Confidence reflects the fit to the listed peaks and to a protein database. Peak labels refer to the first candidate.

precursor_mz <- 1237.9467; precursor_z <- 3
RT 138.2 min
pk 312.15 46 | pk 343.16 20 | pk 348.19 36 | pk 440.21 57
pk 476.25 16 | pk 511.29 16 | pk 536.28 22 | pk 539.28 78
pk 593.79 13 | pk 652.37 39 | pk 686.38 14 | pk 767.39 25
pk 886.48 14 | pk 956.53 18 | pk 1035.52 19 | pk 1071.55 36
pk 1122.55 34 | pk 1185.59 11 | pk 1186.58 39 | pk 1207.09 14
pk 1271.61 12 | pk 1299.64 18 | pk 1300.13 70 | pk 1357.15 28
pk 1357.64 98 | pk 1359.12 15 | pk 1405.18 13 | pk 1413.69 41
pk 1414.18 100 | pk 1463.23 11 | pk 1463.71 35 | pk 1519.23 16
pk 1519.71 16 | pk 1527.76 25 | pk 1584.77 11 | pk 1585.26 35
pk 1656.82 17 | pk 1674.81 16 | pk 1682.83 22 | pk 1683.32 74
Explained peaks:
- 476.25: y5
- 686.38: y7
- 956.53: y9
- 1071.55: y10
- 536.28: y10++
- 1186.58: y11
- 593.79: y11++
- 1656.82: y15
- 1035.52: y18++
- 1207.09: y21++
- 1271.61: y22++
- 1300.13: y23++
- 1357.15: y24++
- 1413.69: y25++
- 1463.23: y26++
- 1584.77: y28++
- 348.19: b3
- 886.48: b8
- 1299.64: b12
- 1527.76: b14
- 1682.83: b29++
- 1405.18: y25-NH3++
- 312.15: int(PVD)
- 343.16: int(VDQ)
- 440.21: int(PVDQ)
- 539.28: int(PVDQV)
- 652.37: int(PVDQVI)
- 1414.18: y25++ 13C
- 1585.26: y28++ 13C
- 1683.32: b29++ 13C
Call: AYIPVDQVINGEEVDQWVEILDN[Deamidated]DRNPIQGGSK, 99%
Intensity explained: 77%; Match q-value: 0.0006; Observed mass: 3710.818 Da

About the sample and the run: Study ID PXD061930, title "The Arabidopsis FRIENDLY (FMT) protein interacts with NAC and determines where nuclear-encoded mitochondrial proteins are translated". In terms of species, the sample is from Arabidopsis thaliana. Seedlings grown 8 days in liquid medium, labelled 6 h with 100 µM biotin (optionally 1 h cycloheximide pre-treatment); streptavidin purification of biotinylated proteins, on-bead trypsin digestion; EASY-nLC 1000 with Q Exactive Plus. Sample conditions: material: seedlings; time: 8 days growth, 6 h biotin labelling; medium: liquid medium; extract: streptavidin-purified biotinylated proteins, on-bead trypsin digest. Digestion: trypsin. Acquisition instrument: Q Exactive Plus.